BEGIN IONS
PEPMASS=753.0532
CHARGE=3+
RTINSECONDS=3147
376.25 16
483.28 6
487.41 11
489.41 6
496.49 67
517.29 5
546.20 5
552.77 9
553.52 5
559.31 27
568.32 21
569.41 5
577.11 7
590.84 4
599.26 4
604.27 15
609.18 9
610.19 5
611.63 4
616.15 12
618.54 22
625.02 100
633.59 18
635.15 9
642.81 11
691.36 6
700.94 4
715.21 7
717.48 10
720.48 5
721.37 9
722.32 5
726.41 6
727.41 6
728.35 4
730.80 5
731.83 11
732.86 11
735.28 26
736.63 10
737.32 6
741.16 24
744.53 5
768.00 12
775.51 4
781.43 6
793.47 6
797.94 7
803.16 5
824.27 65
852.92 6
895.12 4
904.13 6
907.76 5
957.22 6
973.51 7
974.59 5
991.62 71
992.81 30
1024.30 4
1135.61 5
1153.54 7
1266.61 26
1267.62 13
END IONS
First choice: (+229.16)-TYDPSGDSTLPTC(+57.02)SK(+42.01)K(+229.16)
Match confidence: 90%
Modifications: a TMT 6/10/11-plex tag on the N-terminus, carbamidomethylation on C13, acetylation on K15 and a TMT 6/10/11-plex tag on K16
Molecular formula: C91[13C]8H159N21[15N]2O34S
Precursor mass error: +1.2 ppm
Explained intensity: 47%
Taxon: Homo sapiens
Observed mass: 2256.138 Da
Stretches of unproven order: T1-D3, P4-T9, P11-C13, S14-K15
Annotated peaks: 376.25 is y1 | 633.59 is y3 | 991.62 is y6 | 496.49 is y6^2+ | 552.77 is y7^2+ | 609.18 is b3 | 1153.54 is b9 | 1266.61 is b10 | 973.51 is y6-18 | 568.32 is b9-18^2+ | 625.02 is b10-18^2+ | 732.86 is y11^2+ or b12^2+ | 992.81 is y6 isotope | 1267.62 is b10 isotope

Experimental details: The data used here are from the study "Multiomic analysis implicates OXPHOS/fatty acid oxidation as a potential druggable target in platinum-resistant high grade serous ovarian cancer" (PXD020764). Biological source: Homo sapiens. Paired high grade serous ovarian cancer cell lines taken from three patients before and after acquiring platinum resistance were treated with carboplatin (8 and 24 hours) or vehicle, in biological triplicate, and profiled by multiomics to find pathways linked to resistance. These runs are the acetylome of the cell lines, multiplexed as six TMT-10plex groups, each with a pooled bridge channel. Cell lysates digested, acetyl-lysine peptides enriched with an antibody, TMT-10plex labelled with a pooled bridge channel, analysed by LC-MS/MS on an Orbitrap Fusion. Proteolytic enzyme: trypsin. Acquisition details: instrument Orbitrap Fusion, fragmentation CID. The fragment scans are low resolution (about ±0.5 m/z).